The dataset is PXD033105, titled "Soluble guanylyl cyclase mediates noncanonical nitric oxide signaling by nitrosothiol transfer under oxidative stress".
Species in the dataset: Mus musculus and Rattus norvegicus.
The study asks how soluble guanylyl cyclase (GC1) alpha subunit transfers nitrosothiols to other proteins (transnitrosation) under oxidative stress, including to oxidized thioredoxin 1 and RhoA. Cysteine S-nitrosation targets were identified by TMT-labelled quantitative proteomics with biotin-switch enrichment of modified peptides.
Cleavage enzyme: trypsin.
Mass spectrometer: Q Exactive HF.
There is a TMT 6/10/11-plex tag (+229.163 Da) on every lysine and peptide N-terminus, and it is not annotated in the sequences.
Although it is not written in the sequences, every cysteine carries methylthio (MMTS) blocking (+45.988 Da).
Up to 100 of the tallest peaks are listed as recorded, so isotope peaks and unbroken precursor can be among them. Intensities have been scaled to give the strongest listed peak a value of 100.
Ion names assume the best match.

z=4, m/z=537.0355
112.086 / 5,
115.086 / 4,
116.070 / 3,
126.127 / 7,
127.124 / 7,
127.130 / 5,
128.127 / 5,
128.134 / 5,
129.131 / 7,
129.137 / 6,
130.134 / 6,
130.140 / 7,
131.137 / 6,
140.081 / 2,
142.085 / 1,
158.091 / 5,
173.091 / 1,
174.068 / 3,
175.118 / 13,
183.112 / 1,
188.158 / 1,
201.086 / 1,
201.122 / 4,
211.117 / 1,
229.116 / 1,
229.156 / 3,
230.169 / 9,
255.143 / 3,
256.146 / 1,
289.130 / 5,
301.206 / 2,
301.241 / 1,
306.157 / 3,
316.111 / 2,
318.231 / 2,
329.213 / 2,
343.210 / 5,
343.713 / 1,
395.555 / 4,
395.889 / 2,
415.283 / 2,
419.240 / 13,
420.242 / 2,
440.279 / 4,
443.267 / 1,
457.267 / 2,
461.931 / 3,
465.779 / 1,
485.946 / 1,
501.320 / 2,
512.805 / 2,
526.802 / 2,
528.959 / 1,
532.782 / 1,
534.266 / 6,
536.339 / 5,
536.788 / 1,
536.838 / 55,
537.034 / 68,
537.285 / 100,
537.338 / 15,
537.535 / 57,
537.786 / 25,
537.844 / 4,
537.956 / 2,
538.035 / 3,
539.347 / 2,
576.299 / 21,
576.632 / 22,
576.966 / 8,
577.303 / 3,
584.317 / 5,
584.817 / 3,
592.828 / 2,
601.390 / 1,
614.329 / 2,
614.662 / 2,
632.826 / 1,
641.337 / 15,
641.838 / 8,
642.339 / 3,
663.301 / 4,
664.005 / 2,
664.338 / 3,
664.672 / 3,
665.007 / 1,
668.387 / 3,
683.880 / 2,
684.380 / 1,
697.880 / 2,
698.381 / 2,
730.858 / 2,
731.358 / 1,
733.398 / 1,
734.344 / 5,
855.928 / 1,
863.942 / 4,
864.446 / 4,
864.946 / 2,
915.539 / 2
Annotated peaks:
y1 +R: 175.118
y2 +M: 306.157
y3 +I: 419.240
y4 +D: 534.266
y6 +AE: 734.344
y12^2: 730.858
b1 +A: 301.206
b2^2 +R: 229.156
b4^2 +VE: 343.210
b6^2 +VE: 457.267
b8^2 +RD: 592.828
b8^3: 395.555
b13^2: 863.942
b13^3: 576.299
y1-17: 158.091
y2-17: 289.130
b2-17: 440.279
b3-17: 539.347
b4-17: 668.387
b7-17^2: 526.802
b8-17^2: 584.317
b9-17^2: 641.337
b10-17^2: 697.880
b11-17^2: 733.398
precursor-17^4: 532.782
precursor^4: 537.034
internal AE-28: 173.091
internal AE: 201.086
internal VE-28: 201.122
internal VE: 229.116
internal AED: 316.111
immonium R-17: 112.086
tag ion: 230.169
reporter: 126.127
reporter: 127.124
reporter: 127.130
reporter: 128.127
reporter: 128.134
reporter: 129.131
reporter: 129.137
reporter: 130.134
reporter: 130.140
reporter: 131.137
b4^2 iso1: 343.713
b8^3 iso1: 395.889
y3 iso1: 420.242
precursor^4 iso1: 537.285
precursor^4 iso2: 537.535
precursor^4 iso3: 537.786
b13^3 iso1: 576.632
b13^3 iso2: 576.966
b13^3 iso3: 577.303
b8-17^2 iso1: 584.817
b9-17^2 iso1: 641.838
b9-17^2 iso2: 642.339
b10-17^2 iso1: 698.381
y12^2 iso1: 731.358
b13^2 iso1: 864.446
b13^2 iso2: 864.946
Best match: ARVEVERDNLAEDIMR, near certain
Molecular formula: C86[13C]4H154N27[15N]O30S
Theoretical neutral mass: 2144.1211 Da
Mass error: -3.8 ppm
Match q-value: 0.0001
Observed mass: 2144.113 Da
Order taken from the database: V3-E4, V5-E6, R7-D8, N9-L10, A11-E12